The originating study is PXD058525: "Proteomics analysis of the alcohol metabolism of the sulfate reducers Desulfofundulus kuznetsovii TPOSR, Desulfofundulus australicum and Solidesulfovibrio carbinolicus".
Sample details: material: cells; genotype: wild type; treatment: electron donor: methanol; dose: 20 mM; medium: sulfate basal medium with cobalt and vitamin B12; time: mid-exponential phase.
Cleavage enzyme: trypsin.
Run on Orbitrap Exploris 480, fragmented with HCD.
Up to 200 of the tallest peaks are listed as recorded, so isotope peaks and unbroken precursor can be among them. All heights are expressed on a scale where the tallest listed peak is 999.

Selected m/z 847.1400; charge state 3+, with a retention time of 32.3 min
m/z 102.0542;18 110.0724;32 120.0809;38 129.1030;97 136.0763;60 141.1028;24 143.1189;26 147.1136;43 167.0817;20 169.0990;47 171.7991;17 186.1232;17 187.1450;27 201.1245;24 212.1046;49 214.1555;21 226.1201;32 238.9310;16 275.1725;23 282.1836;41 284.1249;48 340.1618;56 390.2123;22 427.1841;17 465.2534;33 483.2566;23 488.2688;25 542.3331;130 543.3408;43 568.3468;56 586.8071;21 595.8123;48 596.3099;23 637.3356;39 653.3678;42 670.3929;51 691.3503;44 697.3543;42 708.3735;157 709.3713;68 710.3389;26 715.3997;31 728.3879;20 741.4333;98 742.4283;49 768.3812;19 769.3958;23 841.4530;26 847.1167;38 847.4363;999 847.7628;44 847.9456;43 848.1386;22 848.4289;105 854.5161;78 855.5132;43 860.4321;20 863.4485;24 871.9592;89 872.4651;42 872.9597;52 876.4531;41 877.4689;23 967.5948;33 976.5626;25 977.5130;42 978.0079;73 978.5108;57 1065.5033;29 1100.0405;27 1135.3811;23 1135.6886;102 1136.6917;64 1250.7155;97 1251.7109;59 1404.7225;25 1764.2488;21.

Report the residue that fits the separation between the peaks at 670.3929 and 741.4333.
The two peaks differ by 71.0404; this matches alanine (A), residue mass 71.0371.

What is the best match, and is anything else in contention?
PQNPSLAPAVNTVDPALIAQPAVQK
Chance of being right: 99%

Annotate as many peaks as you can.
ion	m/z
y1-H2O	129.1030
AP-CO internal	141.1028
y1	147.1136
AP internal	169.0990
SL internal	201.1245
NP internal	212.1046
b2	226.1201
y2	275.1725
LAP internal	282.1836
DPA internal	284.1249
b3	340.1618
PAVNT internal	483.2566
y5	542.3331
y5 13C	543.3408
y11^2	568.3468
b6	637.3356
y6-NH3	653.3678
y6	670.3929
b7-NH3	691.3503
b7	708.3735
b7 13C	709.3713
y7	741.4333
precursor-NH3^3	841.4530
y8	854.5161
y8 13C	855.5132
b9	876.4531
y9	967.5948
y11	1135.6886
y11 13C	1136.6917
y12	1250.7155
y12 13C	1251.7109
b14	1404.7225

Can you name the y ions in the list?
y1, y2, y5, y6, y7, y8, y9, y11 and y12.

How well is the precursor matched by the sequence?
The expected m/z is 847.1341, making the error +6.9 ppm.

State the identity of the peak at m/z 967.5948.
m/z 967.5948 is labelled y9, which refers to the last 9 residues (LIAQPAVQK), charge 1+.